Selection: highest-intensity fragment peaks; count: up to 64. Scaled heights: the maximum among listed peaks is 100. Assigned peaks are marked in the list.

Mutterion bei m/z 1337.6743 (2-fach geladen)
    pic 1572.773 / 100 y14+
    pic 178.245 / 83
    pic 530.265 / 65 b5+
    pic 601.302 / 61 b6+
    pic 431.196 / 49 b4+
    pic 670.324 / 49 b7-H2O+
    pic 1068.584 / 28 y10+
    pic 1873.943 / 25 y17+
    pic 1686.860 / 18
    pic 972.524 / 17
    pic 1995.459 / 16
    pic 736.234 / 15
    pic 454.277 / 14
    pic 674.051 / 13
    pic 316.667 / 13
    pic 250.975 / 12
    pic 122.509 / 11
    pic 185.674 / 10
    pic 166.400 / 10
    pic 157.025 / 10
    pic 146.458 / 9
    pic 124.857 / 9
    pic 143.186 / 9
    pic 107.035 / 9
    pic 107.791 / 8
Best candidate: (+42.01)-VASMVASITSLPEYDSFFAALGISR
Match confidence: 40%
Also possible: something unlisted [60%]

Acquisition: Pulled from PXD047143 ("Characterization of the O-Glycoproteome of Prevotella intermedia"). The sample under study is from Prevotella intermedia ATCC 25611 = DSM 20706. Sample conditions: strain: ATCC 25611. Proteolytic enzyme: trypsin. The mass spectrometer was Orbitrap Fusion Lumos.